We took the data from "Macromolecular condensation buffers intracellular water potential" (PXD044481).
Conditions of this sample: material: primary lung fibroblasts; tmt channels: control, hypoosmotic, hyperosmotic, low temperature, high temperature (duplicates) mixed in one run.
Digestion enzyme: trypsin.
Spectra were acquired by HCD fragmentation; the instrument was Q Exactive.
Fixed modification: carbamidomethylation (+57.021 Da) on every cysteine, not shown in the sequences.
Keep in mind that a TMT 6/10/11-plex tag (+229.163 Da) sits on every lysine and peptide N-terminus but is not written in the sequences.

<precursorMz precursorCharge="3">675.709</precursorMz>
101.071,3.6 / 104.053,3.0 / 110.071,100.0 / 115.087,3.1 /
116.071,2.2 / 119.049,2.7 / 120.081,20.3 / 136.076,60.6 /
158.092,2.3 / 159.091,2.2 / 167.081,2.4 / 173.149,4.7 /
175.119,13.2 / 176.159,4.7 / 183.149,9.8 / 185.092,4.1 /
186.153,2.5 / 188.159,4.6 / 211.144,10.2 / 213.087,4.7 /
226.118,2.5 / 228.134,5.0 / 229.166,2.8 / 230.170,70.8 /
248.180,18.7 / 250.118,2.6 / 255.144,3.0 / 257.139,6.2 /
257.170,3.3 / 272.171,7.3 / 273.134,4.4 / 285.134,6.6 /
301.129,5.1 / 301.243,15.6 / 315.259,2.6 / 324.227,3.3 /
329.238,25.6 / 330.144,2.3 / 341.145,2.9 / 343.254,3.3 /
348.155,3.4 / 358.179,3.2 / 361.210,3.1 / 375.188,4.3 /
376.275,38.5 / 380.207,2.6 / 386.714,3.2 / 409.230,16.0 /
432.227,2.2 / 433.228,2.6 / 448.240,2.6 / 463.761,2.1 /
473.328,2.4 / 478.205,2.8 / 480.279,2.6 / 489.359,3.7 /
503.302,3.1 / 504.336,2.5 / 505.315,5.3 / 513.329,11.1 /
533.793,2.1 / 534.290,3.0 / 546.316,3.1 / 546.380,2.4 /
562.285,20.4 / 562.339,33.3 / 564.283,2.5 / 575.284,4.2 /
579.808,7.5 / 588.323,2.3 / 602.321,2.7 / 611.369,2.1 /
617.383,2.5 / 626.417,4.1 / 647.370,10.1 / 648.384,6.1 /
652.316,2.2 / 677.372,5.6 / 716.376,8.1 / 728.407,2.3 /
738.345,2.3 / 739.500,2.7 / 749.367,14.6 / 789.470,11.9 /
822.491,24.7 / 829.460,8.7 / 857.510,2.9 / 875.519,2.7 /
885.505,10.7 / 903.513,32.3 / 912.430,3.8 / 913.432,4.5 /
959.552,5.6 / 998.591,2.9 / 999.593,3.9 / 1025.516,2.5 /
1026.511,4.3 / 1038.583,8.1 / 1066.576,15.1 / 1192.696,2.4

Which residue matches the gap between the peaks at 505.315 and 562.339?
That is a gap of 57.024, so it matches glycine (G) (residue mass 57.021).

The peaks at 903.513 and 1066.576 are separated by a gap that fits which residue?
The peaks are 163.063 apart, matching tyrosine (Y) with residue mass 163.063.

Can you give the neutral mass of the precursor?
It is 2024.105 Da, since (m/z − 1.00728) × 3 gives that value.

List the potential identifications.
* VPSYLNYHFLGEK (prob. 99%)

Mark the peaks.
110.071  imm(H)
230.170  intact tag
136.076  imm(Y)
376.275  y1
562.339  y3
903.513  b6
329.238  b1
822.491  y5
120.081  imm(F)
301.243  a1
1066.576  b7
789.470  b5
885.505  b6-H2O
1038.583  a7
285.134  internal HF
257.139  internal HF-CO
959.552  y6
505.315  y2
301.129  internal YH
228.134  internal LN
273.134  internal YH-CO
575.284  internal PSYLN
185.092  internal PS
348.155  internal PSY
602.321  b8²⁺
875.519  a6
480.279  y6²⁺
167.081  internal PS-H2O
330.144  internal PSY-H2O
738.345  internal PSYLNY

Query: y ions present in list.
y1, y2, y3, y5 and y6.

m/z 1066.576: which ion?
The ion at m/z 1066.576 is b7, corresponding to the first 7 residues (VPSYLNY), charge 1+.